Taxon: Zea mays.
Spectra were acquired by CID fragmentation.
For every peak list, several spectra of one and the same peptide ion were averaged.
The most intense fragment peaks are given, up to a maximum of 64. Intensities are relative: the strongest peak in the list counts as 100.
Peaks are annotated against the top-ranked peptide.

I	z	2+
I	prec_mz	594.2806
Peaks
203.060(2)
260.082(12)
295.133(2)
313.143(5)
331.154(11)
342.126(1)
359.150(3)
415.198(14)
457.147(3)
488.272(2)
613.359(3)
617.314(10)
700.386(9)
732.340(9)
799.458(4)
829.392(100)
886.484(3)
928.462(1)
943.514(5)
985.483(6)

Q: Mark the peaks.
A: 829.392 is y7; 415.198 is y7 2+; 260.082 is b3; 331.154 is a4; 617.314 is y5; 732.340 is y6; 985.483 is y9; 359.150 is b4; 457.147 is PDED internal; 488.272 is y4; 203.060 is b2; 342.126 is PDE internal; 928.462 is y8

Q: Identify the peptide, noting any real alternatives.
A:
- SDGVPDEDVVR - 0.99

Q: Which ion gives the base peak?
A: The ion observed at m/z 829.392 is y7. It represents the last 7 residues (PDEDVVR), charge 1+.

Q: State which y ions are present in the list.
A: y4, y5, y6, y7, y8 and y9.

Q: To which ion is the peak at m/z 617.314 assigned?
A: mz=617.314; ion=y5; description=the last 5 residues (EDVVR), charge 1+

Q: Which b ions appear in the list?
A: b2, b3 and b4.